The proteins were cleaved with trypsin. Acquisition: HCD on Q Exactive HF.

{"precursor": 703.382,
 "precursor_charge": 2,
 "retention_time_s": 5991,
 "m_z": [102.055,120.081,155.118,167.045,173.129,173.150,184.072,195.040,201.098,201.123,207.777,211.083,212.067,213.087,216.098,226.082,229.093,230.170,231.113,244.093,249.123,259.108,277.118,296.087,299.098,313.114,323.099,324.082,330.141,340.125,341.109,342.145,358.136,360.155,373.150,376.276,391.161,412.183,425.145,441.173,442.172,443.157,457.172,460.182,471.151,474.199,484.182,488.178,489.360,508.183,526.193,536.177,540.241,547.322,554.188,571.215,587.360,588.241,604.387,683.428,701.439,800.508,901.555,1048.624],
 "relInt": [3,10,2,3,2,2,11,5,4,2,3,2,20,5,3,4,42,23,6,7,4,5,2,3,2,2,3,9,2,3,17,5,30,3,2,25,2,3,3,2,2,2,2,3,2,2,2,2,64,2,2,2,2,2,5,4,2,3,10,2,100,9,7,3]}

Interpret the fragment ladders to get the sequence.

The precursor sits at m/z 703.382 with charge 2+, so the neutral mass is 1404.749 Da.

For the y series, read from the C-terminus and start from water plus a proton (19.018):
y1 376.276: +357.258 = K(+229.16)
y2 489.360: +113.084 = L/I
y3 604.387: +115.027 = D
y4 701.439: +97.052 = P
y5 800.508: +99.069 = V
y6 901.555: +101.047 = T
y7 1048.624: +147.069 = F
Mass difference, last y ion to MH+: 357.13 = residues left unassigned

The b ladder begins at 1.007 (a proton) and is read from the N-terminus:
b2 229.093: +228.086 = a mass that would fit M + P, or N + N
b3 358.136: +129.043 = E

Together the steps give [gap 228.086]EFTVPDLK(+229.16), with each open stretch written as its mass. L = Leu or Ile.

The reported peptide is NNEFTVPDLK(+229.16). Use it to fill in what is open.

The gap of 228.086 is NN, calculated 228.086.
Whole peptide: calculated 1404.745 Da, measured 1404.749.

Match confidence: 0.99
Peak labels: E immonium (102.055); F immonium (120.081); internal-TV-28 (173.129); a2 (201.098); internal-TV (201.123); b2-18 (211.083); b2-17 (212.067); internal-PD (213.087); internal-NE-28 (216.098); internal-NE-18 (226.082); b2 (229.093); tag ion (230.170); internal-FT-18 (231.113); internal-NE (244.093); internal-FT (249.123); internal-EF-18 (259.108); internal-EF (277.118); a3 (330.141); b3-18 (340.125); b3-17 (341.109); b3 (358.136); internal-NEF-18 (373.150); y1 (376.276); internal-NEF (391.161); b4-17 (488.178); y2 (489.360); y3-17 (587.360); b5-18 (588.241); y3 (604.387); y4-18 (683.428); y4 (701.439); y5 (800.508); y6 (901.555); y7 (1048.624)